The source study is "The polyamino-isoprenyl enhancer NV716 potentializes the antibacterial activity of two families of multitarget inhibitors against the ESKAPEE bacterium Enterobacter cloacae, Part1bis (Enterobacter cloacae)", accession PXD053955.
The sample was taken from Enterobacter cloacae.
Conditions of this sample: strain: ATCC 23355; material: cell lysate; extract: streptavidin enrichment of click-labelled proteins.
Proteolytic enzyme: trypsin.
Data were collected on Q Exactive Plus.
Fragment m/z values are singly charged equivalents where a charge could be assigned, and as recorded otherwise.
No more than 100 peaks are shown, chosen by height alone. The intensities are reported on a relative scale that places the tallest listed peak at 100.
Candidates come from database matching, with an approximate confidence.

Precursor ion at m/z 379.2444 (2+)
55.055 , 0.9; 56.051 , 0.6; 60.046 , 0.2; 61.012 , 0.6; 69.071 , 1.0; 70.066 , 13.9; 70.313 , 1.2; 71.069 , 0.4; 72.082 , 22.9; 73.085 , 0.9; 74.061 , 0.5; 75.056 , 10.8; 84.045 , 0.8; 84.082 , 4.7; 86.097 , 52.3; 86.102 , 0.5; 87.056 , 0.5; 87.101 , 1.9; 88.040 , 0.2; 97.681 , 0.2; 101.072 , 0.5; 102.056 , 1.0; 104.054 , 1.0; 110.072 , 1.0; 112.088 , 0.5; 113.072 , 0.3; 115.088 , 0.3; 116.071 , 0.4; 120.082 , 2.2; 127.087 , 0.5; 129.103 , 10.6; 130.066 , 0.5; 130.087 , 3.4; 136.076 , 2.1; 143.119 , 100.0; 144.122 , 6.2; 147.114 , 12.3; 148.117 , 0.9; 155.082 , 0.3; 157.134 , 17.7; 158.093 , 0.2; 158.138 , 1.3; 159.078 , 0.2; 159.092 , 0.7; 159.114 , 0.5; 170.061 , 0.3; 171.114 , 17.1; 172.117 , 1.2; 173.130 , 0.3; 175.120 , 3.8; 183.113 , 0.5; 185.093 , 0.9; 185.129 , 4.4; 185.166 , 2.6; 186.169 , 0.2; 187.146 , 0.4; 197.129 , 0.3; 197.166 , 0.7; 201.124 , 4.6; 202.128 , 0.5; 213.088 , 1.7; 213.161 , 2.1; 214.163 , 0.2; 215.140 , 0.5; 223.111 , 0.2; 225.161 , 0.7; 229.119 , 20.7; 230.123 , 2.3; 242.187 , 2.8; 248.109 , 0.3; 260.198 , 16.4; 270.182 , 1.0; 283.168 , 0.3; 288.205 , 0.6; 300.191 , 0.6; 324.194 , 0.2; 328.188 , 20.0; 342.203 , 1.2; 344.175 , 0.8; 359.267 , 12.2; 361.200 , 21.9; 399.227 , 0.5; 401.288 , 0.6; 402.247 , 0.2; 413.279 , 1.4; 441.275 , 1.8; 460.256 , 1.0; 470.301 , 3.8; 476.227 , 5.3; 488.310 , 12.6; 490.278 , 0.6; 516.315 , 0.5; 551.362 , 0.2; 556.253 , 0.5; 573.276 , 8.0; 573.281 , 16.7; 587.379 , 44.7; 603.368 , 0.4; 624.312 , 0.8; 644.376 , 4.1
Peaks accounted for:
147.11 → y1
260.20 → y2
359.27 → y3
488.31 → y4
587.38 → y5
171.11 → b2
270.18 → b3
399.23 → b4
129.10 → y1-18
130.09 → y1-17
470.30 → y4-18
143.12 → a2
242.19 → a3
185.17 → internal IV-28
201.12 → internal VE-28
213.16 → internal IV
229.12 → internal VE
324.19 → internal IVE-18
328.19 → internal VEV
342.20 → internal IVE
441.28 → internal IVEV
72.08 → immonium V
84.05 → immonium E-18
84.08 → immonium K-17
86.10 → immonium L/I
102.06 → immonium E
73.09 → immonium V isotope
87.10 → immonium L/I isotope
144.12 → a2 isotope
148.12 → y1 isotope
172.12 → b2 isotope
186.17 → internal IV-28 isotope
202.13 → internal VE-28 isotope
214.16 → internal IV isotope
230.12 → internal VE isotope
First choice: GIVEVLK
Confidence in the match: tentative, 50%
Could also be: GLVEVIK (tentative, 50%)